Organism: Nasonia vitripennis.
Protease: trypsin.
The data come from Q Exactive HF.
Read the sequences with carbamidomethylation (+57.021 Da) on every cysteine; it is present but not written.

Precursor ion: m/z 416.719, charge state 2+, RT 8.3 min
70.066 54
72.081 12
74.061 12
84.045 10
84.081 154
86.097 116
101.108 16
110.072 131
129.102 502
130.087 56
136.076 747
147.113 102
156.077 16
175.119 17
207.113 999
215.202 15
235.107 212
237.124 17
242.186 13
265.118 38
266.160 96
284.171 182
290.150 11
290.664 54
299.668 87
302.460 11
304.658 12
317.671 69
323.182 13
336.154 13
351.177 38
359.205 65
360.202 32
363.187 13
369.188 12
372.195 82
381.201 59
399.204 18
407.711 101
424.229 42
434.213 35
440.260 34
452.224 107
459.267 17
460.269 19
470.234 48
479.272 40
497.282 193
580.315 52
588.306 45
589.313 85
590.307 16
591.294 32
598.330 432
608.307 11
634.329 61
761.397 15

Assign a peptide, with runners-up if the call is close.
#1 AYTGGVHK (high)

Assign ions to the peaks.
imm. V (72.081) | imm. T (74.061) | imm. K-17 (84.081) | imm. K (101.108) | imm. H (110.072) | y1-18 (129.102) | y1-17 (130.087) | imm. Y (136.076) | y1 (147.113) | a2 (207.113) | b2 (235.107) | internal-YT-28 (237.124) | internal-YT (265.118) | y2-18 (266.160) | y2 (284.171) | y6-18^2 (290.664) | y6^2 (299.668) | b3 (336.154) | internal-GGVH (351.177) | y7-18^2 (372.195) | y7^2 (381.201) | precursor-18^2 (407.711) | y4 (440.260) | y5 (497.282) | y6-18 (580.315) | y6 (598.330) | y7 (761.397)

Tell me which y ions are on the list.
y1, y2, y4, y5, y6 and y7.

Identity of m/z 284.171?
The peak at m/z 284.171 comes from y2, that is, the last 2 residues (HK), charge 1+.

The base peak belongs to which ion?
The ion at m/z 207.113 is a2, corresponding to the first 2 residues (AY), charge 1+, minus CO.